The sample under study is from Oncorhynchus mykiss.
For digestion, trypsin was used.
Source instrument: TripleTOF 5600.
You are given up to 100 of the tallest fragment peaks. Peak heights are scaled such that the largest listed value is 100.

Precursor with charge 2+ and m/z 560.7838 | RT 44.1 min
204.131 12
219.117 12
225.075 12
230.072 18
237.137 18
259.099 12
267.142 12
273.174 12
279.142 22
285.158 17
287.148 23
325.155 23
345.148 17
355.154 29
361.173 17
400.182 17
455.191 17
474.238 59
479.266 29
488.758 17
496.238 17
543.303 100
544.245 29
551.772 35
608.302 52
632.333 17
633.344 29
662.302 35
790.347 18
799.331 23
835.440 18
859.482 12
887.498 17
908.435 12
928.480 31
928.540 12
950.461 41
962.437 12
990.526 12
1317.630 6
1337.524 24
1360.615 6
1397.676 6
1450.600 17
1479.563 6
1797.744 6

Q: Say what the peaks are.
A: 204.131 (y(2)+ +GK) | 479.266 (y(4)+ +FQ) | 608.302 (y(5)+ +E) | 835.440 (y(7)+ +NI) | 950.461 (y(8)+ +D) | 400.182 (b(4)+) | 496.238 (b(5)-NH3+) | 551.772 (precursor-H2O++)

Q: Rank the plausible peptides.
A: GLDNIEFQGK, probability 0.99